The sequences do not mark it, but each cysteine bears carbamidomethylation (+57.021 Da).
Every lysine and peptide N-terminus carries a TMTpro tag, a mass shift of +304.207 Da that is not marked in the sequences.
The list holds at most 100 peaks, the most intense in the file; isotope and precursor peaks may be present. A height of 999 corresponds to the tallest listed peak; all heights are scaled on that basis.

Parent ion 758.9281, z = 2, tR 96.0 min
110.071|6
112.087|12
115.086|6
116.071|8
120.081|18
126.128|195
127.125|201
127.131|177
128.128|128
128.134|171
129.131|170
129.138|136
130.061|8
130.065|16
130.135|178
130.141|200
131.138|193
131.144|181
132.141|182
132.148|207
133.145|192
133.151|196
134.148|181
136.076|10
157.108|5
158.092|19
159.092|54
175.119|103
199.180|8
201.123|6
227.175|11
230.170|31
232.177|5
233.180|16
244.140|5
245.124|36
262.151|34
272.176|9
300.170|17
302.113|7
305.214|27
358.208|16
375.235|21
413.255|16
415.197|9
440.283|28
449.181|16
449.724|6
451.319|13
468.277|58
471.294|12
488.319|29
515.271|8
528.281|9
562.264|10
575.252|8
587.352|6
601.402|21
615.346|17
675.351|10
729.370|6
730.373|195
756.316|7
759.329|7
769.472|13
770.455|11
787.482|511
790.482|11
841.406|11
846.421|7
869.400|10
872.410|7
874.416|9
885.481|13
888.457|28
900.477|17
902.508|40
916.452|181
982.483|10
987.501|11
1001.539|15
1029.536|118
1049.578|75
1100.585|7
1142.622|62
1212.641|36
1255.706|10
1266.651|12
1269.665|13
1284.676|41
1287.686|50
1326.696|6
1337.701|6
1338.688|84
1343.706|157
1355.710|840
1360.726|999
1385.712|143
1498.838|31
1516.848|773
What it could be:
  YFDWILISR [almost certain, 99%]
Modifications: only the fixed ones | Chemical formula: C68[13C]7H110N14[15N]2O17 | Precursor mass error: +0.4 ppm | Bonds covered: 8 of 8 | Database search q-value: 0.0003 | From protein: Phosphatidylinositol-3-phosphatase SAC1 (Sacm1l, Q9ES21) | Position in protein: 205-213 | Observed mass: 1515.842 Da
Peak annotations: 112.087: immonium R-NH3, 120.081: immonium F, 126.128: reporter ion, 127.125: reporter ion, 127.131: reporter ion, 128.128: reporter ion, 128.134: reporter ion, 129.131: reporter ion, 129.138: reporter ion, 130.135: reporter ion, 130.141: reporter ion, 131.138: reporter ion, 131.144: reporter ion, 132.141: reporter ion, 132.148: reporter ion, 133.145: reporter ion, 133.151: reporter ion, 134.148: reporter ion, 136.076: immonium Y, 157.108: y1-H2O, 158.092: y1-NH3, 159.092: immonium W, 175.119: y1, 244.140: y2-H2O, 245.124: y2-NH3, 262.151: y2, 305.214: intact tag, 358.208: y3-NH3, 375.235: y3, 413.255: int WIL, 415.197: int DWI, 440.283: a1, 449.181: int FDW, 468.277: b1, 471.294: y4-NH3, 488.319: y4, 528.281: int DWIL, 562.264: int FDWI, 587.352: a2, 601.402: y5, 615.346: b2, 730.373: b3, 769.472: y6-H2O, 770.455: y6-NH3, 787.482: y6, 885.481: y7-NH3, 888.457: a4, 902.508: y7, 916.452: b4, 1001.539: a5, 1029.536: b5, 1049.578: y8, 1142.622: b6, 1255.706: b7, 1516.848: p

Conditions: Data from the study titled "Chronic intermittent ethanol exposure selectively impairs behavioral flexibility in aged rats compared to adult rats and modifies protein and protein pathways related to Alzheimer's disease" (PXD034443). The sample was taken from Rattus norvegicus. Conditions of this sample: material: hippocampus; time: young adult (8 weeks old at start); tmt mix: ethanol gavage and water gavage rats; fraction: 20. The enzyme used for digestion was trypsin. Data were collected on Q Exactive HF.